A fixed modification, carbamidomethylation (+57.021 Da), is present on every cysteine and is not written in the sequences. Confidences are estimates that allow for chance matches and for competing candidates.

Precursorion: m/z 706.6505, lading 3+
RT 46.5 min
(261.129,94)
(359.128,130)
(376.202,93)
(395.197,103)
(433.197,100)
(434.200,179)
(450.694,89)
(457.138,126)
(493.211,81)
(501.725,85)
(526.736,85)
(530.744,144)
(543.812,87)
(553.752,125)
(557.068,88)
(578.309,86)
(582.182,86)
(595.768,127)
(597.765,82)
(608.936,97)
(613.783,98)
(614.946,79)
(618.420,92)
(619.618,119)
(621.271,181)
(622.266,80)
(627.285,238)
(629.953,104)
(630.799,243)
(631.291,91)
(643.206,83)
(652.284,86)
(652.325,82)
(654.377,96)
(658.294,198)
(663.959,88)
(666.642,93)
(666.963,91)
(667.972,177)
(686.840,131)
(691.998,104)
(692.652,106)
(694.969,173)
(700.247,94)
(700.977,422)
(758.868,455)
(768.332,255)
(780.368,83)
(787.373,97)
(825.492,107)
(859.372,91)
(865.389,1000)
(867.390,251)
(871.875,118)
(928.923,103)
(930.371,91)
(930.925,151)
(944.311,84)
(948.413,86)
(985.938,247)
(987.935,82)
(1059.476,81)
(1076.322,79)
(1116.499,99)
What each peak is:
y4: 493.211
y6 +GA: 621.271
y7 +F: 768.332
y8 +P: 865.389
y8++: 433.197
y9++ +H: 501.725
y13++: 686.840
y15++ +GS: 758.868
y16++ +G: 787.373
y18++ +N(-17.03)W: 928.923
y18+++: 619.618
y19++ +N: 985.938
b3 +FNN(-17.03): 359.128
b8: 859.372
b10 +SL: 1059.476
b11 +G: 1116.499
b12++ +H: 627.285
prec-NH3+++: 700.977
internal SLGH: 395.197
Best hit: FNN(-17.03)WGGSLSLGHPFGATGCR (60%); FN(-17.03)NWGGSLSLGHPFGATGCR (15%)
Precursor neutral mass: 2116.930 Da

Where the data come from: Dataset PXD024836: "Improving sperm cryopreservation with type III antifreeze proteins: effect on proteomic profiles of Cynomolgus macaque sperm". The sample: organism: Macaca fascicularis; material: sperm. The sample was digested using trypsin. The experiment used timsTOF Pro as its mass spectrometer.